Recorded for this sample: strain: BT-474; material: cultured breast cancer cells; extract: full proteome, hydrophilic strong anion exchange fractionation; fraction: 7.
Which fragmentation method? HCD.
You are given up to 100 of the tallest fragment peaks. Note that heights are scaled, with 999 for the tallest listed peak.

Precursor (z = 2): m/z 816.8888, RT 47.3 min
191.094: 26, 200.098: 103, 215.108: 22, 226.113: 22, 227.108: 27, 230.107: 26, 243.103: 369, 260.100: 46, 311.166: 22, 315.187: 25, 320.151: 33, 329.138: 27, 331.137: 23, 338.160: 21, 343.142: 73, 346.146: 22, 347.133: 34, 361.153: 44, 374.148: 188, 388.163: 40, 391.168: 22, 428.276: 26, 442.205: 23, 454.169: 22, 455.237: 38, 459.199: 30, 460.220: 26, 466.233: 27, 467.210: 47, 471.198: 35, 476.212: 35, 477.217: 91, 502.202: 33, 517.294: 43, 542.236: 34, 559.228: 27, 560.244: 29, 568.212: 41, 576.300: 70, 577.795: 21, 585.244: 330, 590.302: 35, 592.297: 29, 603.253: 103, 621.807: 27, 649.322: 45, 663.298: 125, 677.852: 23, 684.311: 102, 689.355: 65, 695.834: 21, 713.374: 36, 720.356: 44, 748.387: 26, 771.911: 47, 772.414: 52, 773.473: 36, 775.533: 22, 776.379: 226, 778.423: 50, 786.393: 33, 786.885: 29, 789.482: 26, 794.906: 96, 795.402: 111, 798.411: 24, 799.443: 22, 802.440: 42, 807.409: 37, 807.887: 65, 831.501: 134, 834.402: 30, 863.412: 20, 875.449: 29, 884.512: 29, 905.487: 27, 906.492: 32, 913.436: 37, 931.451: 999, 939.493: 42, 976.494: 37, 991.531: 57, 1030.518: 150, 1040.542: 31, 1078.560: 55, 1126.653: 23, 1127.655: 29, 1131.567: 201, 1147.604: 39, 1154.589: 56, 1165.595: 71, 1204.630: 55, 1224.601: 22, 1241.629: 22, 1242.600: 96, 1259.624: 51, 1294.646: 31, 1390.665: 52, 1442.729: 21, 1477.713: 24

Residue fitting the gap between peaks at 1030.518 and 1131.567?
The observed gap, 101.049, agrees with the residue mass of threonine (T), 101.048.

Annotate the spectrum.
343.142 -> MQT-H2O internal; 361.153 -> MQT internal; 374.148 -> b3; 388.163 -> QMQ internal; 455.237 -> y3; 460.220 -> MQTV internal; 466.233 -> y8++; 477.217 -> PNAGH internal; 502.202 -> b4; 585.244 -> b5-H2O; 592.297 -> y4; 603.253 -> b5; 621.807 -> y11-NH3++; 649.322 -> y5; 663.298 -> PNAGHW internal; 684.311 -> b6-H2O; 695.834 -> y12++; 720.356 -> y6; 807.887 -> p-H2O++; 834.402 -> y7; 931.451 -> y8; 1030.518 -> y9; 1131.567 -> y10; 1242.600 -> y11-NH3; 1259.624 -> y11; 1390.665 -> y12

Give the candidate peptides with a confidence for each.
(+43.01)-AQMQTVPNAGHWIH, 0.99

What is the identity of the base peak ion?
m/z 931.451 is due to y8, that is, the last 8 residues (PNAGHWIH), charge 1+.

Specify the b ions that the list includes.
b3, b4 and b5.

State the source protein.
sn-1-specific diacylglycerol lipase ABHD11 (ABHD11, Q8NFV4), residues 277 to 290.